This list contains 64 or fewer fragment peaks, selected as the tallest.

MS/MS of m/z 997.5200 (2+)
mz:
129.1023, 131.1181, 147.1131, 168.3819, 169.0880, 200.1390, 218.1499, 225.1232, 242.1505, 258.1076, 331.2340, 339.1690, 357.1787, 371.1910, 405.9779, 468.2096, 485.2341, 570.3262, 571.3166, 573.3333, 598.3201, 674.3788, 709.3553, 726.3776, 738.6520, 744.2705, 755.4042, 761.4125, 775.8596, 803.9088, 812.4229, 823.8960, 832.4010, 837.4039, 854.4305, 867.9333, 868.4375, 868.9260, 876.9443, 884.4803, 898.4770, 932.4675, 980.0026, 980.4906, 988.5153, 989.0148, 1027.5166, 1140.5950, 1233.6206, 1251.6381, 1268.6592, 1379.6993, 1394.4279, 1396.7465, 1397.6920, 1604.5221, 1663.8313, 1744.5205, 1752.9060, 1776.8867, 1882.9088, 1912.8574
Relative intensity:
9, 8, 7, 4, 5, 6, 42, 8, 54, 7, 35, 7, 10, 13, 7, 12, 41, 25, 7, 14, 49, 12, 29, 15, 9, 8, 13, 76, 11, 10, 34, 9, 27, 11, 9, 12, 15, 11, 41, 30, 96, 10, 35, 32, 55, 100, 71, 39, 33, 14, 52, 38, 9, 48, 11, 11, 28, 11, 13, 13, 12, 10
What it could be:
- LQENLQQLQ[Deamidated]HSTNQLAK (confidence 0.99)
Elemental formula: C84H140N26O30
Backbone bonds with an ion: 14 of 16
From protein: Syntaxin-12 (STX12, Q86Y82)
Residues: 59-75
Protein's organism: Homo sapiens
Precursor neutral mass: 1993.025 Da
Peak labels:
mz,ion
129.10,y1-H2O+
147.11,y1+
200.14,y2-H2O+
218.15,y2+
225.12,b2-NH3+
242.15,b2+
258.11,int(QE)
331.23,y3+
339.17,int(ENL-H2O)
357.18,int(ENL)
371.19,b3+
468.21,b4-NH3+
485.23,b4+
570.33,a5+
573.33,y5+
598.32,b5+
674.38,y6+
709.36,b6-NH3+
726.38,b6+
755.40,y13++
761.41,y7+
803.91,y14-NH3++
812.42,y14++
823.90,b14-NH3++
832.40,b14++
837.40,b7-NH3+
854.43,b7+
867.93,y15-H2O++
868.44,y15-NH3++
876.94,y15++
898.48,y8+
932.47,y16-NH3++
988.52,prec-H2O++
989.01,prec-NH3++
1027.52,y9+
1140.60,y10+
1233.62,b10+
1251.64,y11-NH3+
1268.66,y11+
1379.70,y12-NH3+
1663.83,b14+
1752.91,y15+
1776.89,b15+

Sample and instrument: Origin (species): Homo sapiens. Proteolysis: trypsin. Fragmentation type: HCD.